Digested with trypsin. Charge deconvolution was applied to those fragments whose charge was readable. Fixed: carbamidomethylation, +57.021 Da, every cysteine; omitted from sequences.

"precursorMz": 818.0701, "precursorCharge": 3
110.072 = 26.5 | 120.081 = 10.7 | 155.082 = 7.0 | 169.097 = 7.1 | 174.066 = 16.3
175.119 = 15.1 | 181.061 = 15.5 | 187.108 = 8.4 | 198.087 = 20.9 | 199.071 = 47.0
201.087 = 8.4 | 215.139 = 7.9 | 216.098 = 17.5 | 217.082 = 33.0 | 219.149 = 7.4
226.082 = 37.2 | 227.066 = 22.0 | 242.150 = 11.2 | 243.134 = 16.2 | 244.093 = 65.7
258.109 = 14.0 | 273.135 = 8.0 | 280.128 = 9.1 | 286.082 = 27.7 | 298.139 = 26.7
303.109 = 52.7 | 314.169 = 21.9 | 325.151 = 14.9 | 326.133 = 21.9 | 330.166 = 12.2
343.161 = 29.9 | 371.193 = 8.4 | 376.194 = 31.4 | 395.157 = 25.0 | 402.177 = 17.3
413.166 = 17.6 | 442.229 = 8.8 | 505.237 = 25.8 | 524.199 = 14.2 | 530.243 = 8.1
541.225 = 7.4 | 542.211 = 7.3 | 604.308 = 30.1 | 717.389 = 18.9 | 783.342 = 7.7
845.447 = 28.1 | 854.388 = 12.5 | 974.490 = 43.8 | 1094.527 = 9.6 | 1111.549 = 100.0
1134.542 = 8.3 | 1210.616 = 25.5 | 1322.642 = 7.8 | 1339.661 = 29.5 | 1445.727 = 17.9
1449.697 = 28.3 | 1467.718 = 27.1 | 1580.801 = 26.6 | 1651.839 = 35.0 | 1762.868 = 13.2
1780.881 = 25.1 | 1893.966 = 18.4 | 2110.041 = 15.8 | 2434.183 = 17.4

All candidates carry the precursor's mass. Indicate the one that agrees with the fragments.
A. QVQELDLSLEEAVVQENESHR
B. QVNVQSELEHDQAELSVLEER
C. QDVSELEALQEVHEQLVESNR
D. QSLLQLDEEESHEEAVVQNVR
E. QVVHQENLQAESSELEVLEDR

QDVSELEALQEVHEQLVESNR (C). Matches among the b and y ions: 1 for A, 1 for B, 18 for C, 2 for D and 1 for E.

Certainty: 99%
Assignments: y1 = 175.119 | y3 = 376.194 | y4 = 505.237 | y5 = 604.308 | y6 = 717.389 | y7 = 845.447 | y8 = 974.490 | y9 = 1111.549 | y10 = 1210.616 | y11 = 1339.661 | y12 = 1467.718 | y13 = 1580.801 | y14 = 1651.839 | y15 = 1780.881 | y16 = 1893.966 | y18 = 2110.041 | b2 = 244.093 | b3 = 343.161 | y9-NH3 = 1094.527 | y11-NH3 = 1322.642 | y12-H2O = 1449.697 | y15-H2O = 1762.868 | b2-H2O = 226.082 | b2-NH3 = 227.066 | b3-H2O = 325.151 | b3-NH3 = 326.133 | b4-NH3 = 413.166 | b5-H2O = 541.225 | b5-NH3 = 542.211 | b8-H2O = 854.388 | a2 = 216.098 | int(VS-H2O) = 169.097 | int(VS) = 187.108 | int(SE-H2O) = 199.071 | int(EA) = 201.087 | int(EL-CO) = 215.139 | int(SE) = 217.082 | int(LQ) = 242.150 | int(EL) = 243.134 | int(QE) = 258.109 | int(LEA) = 314.169 | int(SEL) = 330.166 | int(LQE) = 371.193 | int(EALQ) = 442.229 | imm. H = 110.072